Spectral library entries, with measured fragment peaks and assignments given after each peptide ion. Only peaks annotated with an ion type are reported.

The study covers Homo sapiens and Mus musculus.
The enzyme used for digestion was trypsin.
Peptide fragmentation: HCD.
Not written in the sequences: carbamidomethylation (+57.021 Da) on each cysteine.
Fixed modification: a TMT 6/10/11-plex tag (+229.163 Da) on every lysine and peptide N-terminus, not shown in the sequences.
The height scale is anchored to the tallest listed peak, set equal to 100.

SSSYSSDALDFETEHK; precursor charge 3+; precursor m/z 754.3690
-----
110.071 21 <imm. H>
120.080 30 <imm. F>
136.075 12 <imm. Y>
230.170 79 <tag ion>
257.170 40 <y2^2+>
300.154 8 <internal DAL>
312.687 13 <y3-18^2+>
317.201 8 <b1>
372.214 7 <y4^2+>
376.274 100 <y1>
404.234 9 <b2>
427.734 9 <y5-18^2+>
491.266 27 <b3>
510.271 11 <y6^2+>
513.334 82 <y2>
624.365 8 <y3-18>
626.334 14 <a4>
642.377 25 <y3>
654.328 52 <b4>
723.355 11 <b5-18>
741.360 23 <b5>
743.423 45 <y4>
828.393 15 <b6>
872.458 17 <y5>
943.418 97 <b7>
1014.454 58 <b8>
1019.525 17 <y6>
1127.535 10 <b9>
1134.557 15 <y7>
1242.565 45 <b10>
-----
Probability correct: 99%

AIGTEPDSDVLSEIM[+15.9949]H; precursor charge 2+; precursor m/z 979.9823
-----
110.071 32 <imm. H>
156.076 100 <y1>
230.169 69 <tag ion>
239.113 54 <y2-64>
273.213 20 <a1>
285.101 16 <y2-18>
301.206 46 <b1>
303.111 33 <y2>
352.198 10 <y3-64>
386.292 8 <a2>
414.289 23 <b2>
415.144 51 <internal PDSD>
471.312 19 <b3>
572.359 22 <b4>
673.404 11 <a5>
701.402 99 <b5>
913.483 22 <b7>
1097.530 11 <b9-18>
1115.537 54 <b9>
1116.542 67 <b9 isotope>
1214.608 22 <b10>
1327.699 14 <b11>
-----
Probability correct: 99%

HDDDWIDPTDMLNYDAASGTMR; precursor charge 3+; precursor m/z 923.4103
-----
159.091 25 <imm. W>
175.118 29 <y1>
216.097 13 <internal ASG>
230.169 73 <tag ion>
296.123 23 <internal DPT-18>
314.133 61 <internal DPT>
367.234 13 <b1>
429.159 24 <internal DPTD>
449.699 14 <b5^2+>
482.252 25 <b2>
551.259 14 <y5>
597.281 31 <b3>
693.333 51 <y7>
712.304 100 <b4>
808.363 29 <y8>
898.382 60 <b5>
971.409 19 <y9>
972.430 14 <b14-17^2+>
1011.472 26 <b6>
1085.462 38 <y10>
1126.498 98 <b7>
-----
Probability correct: 99%

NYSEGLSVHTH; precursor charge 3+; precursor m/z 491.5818
-----
110.071 41 <imm. H>
136.075 27 <imm. Y>
156.077 35 <y1>
197.595 12 <y3^2+>
199.071 16 <internal SE-18>
217.082 8 <internal SE>
230.170 56 <tag ion>
237.134 6 <internal VH>
239.114 71 <y2-18>
257.124 50 <y2>
290.645 17 <y5^2+>
306.156 19 <internal SVH-18>
316.218 10 <a1>
324.166 32 <internal SVH>
338.183 8 <y6-18^2+>
344.213 98 <b1>
376.173 44 <y3-18>
394.183 46 <y3>
425.214 31 <internal SVHT>
479.281 39 <a2>
493.253 15 <y4>
507.276 100 <b2>
562.272 17 <y5-18>
566.314 14 <a3>
576.297 47 <b3-18>
580.283 46 <y5>
594.308 68 <b3>
695.354 23 <a4>
723.350 41 <b4>
732.377 8 <y7-18>
750.381 13 <y7>
752.377 7 <a5>
762.364 7 <b5-18>
780.371 100 <b5>
-----
Probability correct: 99%

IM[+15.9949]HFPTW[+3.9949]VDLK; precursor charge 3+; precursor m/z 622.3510
-----
110.071 30 <imm. H>
120.081 50 <imm. F>
171.113 17 <internal PT-28>
199.108 18 <internal PT>
230.171 69 <tag ion>
245.128 7 <internal FP>
292.130 7 <internal TW[+3.9949]>
314.179 42 <b3^2+>
315.261 32 <a1>
343.256 35 <b1>
376.278 77 <y1>
387.714 18 <b4^2+>
389.184 18 <internal PTW[+3.9949]>
426.293 14 <b2-64>
477.755 8 <b6-18^2+>
489.363 85 <y2>
490.294 36 <b2>
546.323 9 <y7^2+>
563.355 47 <b3-64>
599.360 20 <a3>
604.392 100 <y3>
627.354 77 <b3>
703.463 48 <y4>
710.424 37 <b4-64>
746.426 21 <a4>
774.426 47 <b4>
876.514 10 <y5-17>
893.537 24 <y5>
994.584 13 <y6>
1091.646 25 <y7>
-----
Probability correct: 90%